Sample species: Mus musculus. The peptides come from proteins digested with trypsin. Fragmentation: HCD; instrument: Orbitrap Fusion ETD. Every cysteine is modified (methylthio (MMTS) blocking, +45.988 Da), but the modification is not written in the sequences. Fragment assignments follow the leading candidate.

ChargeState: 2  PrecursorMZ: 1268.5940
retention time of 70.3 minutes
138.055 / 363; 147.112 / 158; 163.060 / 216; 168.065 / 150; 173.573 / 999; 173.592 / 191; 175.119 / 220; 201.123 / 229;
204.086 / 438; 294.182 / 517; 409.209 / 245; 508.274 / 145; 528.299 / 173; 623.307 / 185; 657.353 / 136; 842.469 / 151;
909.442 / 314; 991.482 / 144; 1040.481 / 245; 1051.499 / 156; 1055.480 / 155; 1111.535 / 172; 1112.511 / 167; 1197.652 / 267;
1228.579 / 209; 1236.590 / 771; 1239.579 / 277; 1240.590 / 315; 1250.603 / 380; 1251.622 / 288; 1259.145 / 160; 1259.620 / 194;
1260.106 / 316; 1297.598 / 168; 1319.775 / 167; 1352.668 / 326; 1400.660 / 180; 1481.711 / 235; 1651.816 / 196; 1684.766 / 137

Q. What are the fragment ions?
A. 147.112 -> y1, 201.123 -> b2, 294.182 -> y2, 409.209 -> y3, 508.274 -> y4, 623.307 -> y5, 657.353 -> b7, 909.442 -> b9, 1040.481 -> b10, 1055.480 -> y9, 1111.535 -> b11, 1236.590 -> precursor-CH4SO^2+, 1239.579 -> b12, 1240.590 -> b12 13C, 1297.598 -> y11, 1352.668 -> b13, 1481.711 -> b14, 1651.816 -> b16

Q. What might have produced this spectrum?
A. TVLSANADHMAQIEGLM[Oxidation]DDVDFK
Reliability: 90%

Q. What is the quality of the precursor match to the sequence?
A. Since the calculated m/z is 1268.5883, the error works out to +4.5 ppm.

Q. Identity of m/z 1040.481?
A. The peak at m/z 1040.481 comes from b10, that is, the first 10 residues (TVLSANADHM), charge 1+.

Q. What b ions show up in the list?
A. b2, b7, b9, b10, b11, b12, b13, b14 and b16.

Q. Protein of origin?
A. Hypoxia up-regulated protein 1 (Hyou1, Q9JKR6), residues 318 to 340.